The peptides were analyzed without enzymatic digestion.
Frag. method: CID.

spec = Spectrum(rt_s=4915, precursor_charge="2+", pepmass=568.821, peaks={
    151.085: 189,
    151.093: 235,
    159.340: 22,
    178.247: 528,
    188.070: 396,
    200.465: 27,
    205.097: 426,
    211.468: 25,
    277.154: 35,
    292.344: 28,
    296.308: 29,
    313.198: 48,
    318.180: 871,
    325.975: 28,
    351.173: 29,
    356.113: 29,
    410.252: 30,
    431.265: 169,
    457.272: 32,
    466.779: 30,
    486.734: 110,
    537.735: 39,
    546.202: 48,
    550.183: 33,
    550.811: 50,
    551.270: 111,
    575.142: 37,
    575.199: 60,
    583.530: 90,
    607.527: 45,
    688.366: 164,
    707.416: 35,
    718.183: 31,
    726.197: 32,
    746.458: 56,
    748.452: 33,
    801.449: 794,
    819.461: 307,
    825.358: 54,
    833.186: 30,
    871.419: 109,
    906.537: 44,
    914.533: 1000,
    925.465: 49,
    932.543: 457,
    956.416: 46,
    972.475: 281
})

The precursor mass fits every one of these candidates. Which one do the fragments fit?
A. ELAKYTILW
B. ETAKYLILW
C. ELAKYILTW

Chosen: B (ETAKYLILW). How many b and y ions match? 6 for A, 8 for B and 3 for C.

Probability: 0.99
Fragment assignments:
y1: 205.097
internal YL: 277.154
y2: 318.180
y3: 431.265
b8 2+: 466.779
b6-H2O: 688.366
y5: 707.416
b7-H2O: 801.449
b7: 819.461
y7: 906.537
b8-H2O: 914.533
b8: 932.543